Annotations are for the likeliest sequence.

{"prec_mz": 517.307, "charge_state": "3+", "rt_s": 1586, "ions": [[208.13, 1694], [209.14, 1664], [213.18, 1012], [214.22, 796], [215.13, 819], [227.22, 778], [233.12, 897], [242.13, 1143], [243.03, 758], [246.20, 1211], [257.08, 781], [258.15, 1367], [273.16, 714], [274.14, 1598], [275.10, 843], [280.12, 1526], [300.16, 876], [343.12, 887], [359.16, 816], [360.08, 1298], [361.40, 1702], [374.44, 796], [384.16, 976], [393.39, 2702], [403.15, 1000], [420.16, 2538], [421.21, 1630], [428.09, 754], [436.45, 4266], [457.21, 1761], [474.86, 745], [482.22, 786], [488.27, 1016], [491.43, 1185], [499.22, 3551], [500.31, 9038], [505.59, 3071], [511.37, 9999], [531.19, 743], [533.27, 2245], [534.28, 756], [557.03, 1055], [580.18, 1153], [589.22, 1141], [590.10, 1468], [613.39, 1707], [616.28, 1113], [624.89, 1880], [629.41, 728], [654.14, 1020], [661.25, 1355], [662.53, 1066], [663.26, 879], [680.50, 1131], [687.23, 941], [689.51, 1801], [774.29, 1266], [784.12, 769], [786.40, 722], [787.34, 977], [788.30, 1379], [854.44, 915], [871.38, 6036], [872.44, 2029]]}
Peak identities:
m/z 374.44: y3
m/z 488.27: y4
m/z 616.28: y5
m/z 687.23: y6
m/z 774.29: y7
m/z 871.38: y8
m/z 436.45: y8^2+
m/z 500.31: y9^2+
m/z 557.03: y10^2+
m/z 613.39: y11^2+
m/z 663.26: y12^2+
m/z 474.86: y13^3+
m/z 589.22: b11^2+
m/z 257.08: y2-H2O
m/z 258.15: y2-NH3
m/z 208.13: b2-H2O
m/z 420.16: b4-H2O
m/z 533.27: b5-H2O
m/z 629.41: b12-H2O^2+
m/z 511.37: precursor-H2O^3+
m/z 872.44: y8 iso1
Peptide call: QPVLIKPSAQNVQK (99%)
Modifications: none; Molecular formula: C69H120N20O20; Calculated monoisotopic mass: 1548.8988 Da; Intensity explained: 49%; Bonds covered: 11 of 13; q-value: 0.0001; Taxon: Bacillus subtilis; Observed mass: 1548.899 Da; Order not fixed by the main ion series: V12-K14

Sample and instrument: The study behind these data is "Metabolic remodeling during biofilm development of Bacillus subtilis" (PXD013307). Sample from Bacillus subtilis subsp. subtilis NCIB 3610 = ATCC 6051 = DSM 10. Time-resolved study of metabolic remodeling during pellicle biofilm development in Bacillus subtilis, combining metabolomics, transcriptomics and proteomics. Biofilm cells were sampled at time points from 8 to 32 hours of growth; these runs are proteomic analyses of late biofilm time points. Sample conditions: strain: NCIB 3610; material: pellicle biofilm cells; time: 28 h. Proteins were subjected to digestion with trypsin. Acquired with HCD fragmentation. Fragment masses are of low resolution, good to about 0.5 m/z.